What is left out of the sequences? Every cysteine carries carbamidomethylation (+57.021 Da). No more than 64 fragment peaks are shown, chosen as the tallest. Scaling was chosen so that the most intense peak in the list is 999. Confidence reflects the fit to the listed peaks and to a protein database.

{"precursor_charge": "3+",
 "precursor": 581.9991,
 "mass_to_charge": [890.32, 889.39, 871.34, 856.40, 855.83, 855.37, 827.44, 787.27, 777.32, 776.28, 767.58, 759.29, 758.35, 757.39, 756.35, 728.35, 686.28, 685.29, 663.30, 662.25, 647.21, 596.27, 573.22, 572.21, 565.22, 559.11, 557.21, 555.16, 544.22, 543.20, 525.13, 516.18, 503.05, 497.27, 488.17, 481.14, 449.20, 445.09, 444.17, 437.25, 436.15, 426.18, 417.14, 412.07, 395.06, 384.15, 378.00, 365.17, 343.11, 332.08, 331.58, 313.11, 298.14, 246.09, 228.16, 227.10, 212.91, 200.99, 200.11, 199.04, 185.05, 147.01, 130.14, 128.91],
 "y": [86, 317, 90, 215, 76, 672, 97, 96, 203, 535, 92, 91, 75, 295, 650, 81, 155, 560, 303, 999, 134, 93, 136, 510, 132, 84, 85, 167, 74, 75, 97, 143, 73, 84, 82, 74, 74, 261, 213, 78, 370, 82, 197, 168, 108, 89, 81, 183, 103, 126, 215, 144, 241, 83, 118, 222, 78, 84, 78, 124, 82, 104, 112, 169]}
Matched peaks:
ion	m/z
y1	147.01
y2-NH3	200.99
y6^2	331.58
b6^2	343.11
y3	365.17
b4-H2O	426.18
y4	436.15
y4 13C	437.25
b4	444.17
y8^2	445.09
b5-NH3	555.16
y5	565.22
b5	572.21
b5 13C	573.22
y6	662.25
y6 13C	663.30
b6	685.29
a7	728.35
b7	756.35
b7 13C	757.39
y7-NH3	759.29
y7	776.28
y7 13C	777.32
b8	855.37
y8	889.39
y8 13C	890.32
Ranking:
* KMLAQLAVLNPEAFAK (high)
Mods: none | Calculated monoisotopic mass: 1742.9753 Da | Cleavages seen: 11 of 15 | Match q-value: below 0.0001 | Organism: Trichodesmium erythraeum | Stretches of unproven order: K1-A4, F14-A15

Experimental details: Sample from Trichodesmium erythraeum IMS101. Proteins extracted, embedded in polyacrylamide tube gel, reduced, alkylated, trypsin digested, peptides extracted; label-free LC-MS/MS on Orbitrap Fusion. Experimental condition: strain: IMS101. The sample was digested using trypsin. Instrument = Orbitrap Fusion. Fragment tolerance: 0.5 m/z.